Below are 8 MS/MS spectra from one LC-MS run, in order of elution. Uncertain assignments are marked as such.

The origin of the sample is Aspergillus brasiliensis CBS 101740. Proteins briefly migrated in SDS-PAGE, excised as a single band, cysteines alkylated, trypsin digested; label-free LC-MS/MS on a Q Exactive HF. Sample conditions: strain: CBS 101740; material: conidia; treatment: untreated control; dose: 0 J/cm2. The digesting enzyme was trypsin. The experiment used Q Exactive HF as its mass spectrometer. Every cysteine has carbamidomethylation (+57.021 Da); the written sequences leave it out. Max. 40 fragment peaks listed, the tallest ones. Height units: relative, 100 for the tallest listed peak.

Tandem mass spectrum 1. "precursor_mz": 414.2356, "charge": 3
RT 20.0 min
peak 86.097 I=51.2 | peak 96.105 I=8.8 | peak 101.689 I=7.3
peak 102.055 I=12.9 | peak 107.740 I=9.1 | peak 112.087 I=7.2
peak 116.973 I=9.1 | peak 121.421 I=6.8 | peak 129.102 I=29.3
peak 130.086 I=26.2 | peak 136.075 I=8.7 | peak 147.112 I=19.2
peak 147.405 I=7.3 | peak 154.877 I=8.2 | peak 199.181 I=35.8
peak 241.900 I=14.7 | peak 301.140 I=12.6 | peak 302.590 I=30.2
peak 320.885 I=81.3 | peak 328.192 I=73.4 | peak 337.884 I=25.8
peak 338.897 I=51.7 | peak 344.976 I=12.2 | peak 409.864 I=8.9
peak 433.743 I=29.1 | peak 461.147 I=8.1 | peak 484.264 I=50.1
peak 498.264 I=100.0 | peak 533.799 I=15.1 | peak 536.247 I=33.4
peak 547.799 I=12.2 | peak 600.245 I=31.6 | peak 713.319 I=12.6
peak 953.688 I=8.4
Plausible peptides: unassigned

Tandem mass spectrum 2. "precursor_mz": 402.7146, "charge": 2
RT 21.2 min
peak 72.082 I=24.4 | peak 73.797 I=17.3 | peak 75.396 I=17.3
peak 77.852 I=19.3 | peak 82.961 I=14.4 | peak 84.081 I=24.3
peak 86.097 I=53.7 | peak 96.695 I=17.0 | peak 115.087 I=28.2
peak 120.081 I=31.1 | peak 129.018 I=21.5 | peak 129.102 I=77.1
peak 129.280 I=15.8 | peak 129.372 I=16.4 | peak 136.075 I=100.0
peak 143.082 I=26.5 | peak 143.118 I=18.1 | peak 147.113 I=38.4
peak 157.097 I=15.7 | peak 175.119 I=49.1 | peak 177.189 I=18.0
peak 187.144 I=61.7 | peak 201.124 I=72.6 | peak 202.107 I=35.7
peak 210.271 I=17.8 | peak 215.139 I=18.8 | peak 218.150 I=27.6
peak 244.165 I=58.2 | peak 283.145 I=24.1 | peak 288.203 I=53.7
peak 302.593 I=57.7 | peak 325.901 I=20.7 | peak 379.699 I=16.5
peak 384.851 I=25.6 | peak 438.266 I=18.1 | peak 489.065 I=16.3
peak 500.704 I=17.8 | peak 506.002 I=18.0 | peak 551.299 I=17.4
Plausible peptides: not identified

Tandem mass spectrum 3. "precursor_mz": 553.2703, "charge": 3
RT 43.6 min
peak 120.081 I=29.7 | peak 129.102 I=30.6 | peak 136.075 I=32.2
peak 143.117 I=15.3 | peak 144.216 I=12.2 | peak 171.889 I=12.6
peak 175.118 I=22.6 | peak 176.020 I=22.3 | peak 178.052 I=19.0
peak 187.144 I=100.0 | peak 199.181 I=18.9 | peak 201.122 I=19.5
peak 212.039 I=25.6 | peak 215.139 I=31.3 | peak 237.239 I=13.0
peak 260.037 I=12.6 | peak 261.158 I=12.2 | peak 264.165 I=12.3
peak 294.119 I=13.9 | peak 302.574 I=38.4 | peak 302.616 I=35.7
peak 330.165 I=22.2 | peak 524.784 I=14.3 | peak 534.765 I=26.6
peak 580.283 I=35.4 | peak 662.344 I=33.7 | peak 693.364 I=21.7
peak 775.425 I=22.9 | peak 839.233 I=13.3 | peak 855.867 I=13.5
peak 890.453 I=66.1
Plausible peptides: unassigned

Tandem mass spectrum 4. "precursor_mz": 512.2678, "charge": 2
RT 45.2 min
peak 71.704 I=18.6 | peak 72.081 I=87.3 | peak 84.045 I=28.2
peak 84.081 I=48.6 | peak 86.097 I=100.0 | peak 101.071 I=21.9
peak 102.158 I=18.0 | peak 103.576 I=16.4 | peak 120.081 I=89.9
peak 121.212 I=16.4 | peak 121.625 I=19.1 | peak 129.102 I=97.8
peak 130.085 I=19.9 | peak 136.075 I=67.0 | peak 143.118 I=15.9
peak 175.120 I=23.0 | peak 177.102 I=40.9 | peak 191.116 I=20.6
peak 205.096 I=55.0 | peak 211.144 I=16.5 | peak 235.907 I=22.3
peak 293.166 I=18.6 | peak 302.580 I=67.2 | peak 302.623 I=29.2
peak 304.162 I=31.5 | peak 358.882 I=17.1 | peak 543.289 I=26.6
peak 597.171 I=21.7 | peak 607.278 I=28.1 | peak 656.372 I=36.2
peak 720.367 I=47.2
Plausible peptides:
- GFVIEVM[+15.9949]GR, toss-up
Peak assignments:
m/z 86.097: immonium L/I
m/z 120.081: immonium F
m/z 72.081: immonium V
m/z 205.096: b2
m/z 720.367: y6
m/z 177.102: a2
m/z 656.372: y6-CH4SO
m/z 304.162: b3
m/z 84.045: immonium E-H2O
m/z 607.278: y5
m/z 175.120: y1

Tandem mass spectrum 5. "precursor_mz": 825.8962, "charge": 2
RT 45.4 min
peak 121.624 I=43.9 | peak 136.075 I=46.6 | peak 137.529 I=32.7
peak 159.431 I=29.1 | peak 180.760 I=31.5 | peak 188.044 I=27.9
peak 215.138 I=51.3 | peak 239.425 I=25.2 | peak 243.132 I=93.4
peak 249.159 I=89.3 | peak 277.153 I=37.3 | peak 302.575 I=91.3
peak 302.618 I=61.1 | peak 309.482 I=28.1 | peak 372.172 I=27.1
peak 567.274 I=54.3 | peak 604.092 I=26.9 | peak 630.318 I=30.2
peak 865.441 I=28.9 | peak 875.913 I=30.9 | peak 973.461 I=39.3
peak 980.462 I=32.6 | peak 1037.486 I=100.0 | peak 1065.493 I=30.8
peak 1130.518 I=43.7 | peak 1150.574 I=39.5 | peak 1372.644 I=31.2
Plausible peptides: unknown

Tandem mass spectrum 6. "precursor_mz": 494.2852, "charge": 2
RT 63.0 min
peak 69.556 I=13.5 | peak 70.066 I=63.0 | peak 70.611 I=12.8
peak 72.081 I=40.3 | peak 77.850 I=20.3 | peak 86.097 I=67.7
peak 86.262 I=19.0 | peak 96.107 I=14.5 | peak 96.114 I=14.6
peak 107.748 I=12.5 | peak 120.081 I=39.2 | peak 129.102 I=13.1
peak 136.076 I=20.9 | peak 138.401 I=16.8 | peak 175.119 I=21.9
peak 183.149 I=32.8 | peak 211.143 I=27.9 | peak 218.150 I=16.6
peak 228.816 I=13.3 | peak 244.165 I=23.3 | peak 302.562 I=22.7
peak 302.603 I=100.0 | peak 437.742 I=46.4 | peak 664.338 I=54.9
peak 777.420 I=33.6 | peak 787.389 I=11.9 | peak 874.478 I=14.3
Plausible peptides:
- IPLQVFDR, likely
Peak assignments:
m/z 86.097: immonium L/I
m/z 70.066: immonium P
m/z 664.338: y5
m/z 437.742: y7++
m/z 72.081: immonium V
m/z 120.081: immonium F
m/z 777.420: y6
m/z 183.149: a2
m/z 211.143: b2
m/z 175.119: y1
m/z 874.478: y7

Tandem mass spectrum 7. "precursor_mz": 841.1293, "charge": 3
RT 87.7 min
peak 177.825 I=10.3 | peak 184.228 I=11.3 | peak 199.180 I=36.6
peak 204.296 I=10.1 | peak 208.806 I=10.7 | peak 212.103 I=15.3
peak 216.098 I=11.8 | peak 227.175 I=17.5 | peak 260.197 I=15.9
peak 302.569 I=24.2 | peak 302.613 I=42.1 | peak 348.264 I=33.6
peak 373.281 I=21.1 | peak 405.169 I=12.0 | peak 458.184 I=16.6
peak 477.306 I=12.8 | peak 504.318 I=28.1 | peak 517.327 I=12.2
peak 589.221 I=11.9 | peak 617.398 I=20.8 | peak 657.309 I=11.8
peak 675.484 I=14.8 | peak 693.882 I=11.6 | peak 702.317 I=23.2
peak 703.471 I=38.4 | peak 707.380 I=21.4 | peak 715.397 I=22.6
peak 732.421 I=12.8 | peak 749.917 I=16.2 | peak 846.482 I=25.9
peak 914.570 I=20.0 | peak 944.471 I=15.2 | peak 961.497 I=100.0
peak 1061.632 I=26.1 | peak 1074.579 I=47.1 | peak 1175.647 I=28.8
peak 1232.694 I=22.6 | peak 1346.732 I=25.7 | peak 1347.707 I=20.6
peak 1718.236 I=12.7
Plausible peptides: no peptide assigned

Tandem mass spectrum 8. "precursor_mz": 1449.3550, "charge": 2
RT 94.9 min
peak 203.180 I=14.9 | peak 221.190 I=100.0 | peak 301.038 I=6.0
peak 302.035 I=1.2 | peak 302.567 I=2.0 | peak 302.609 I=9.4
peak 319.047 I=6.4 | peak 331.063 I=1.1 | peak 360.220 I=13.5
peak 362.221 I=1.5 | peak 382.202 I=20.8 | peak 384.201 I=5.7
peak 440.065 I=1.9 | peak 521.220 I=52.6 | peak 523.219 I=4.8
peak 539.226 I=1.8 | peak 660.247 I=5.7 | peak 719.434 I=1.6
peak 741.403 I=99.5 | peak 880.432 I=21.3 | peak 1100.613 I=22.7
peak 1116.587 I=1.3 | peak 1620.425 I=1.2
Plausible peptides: no peptide assigned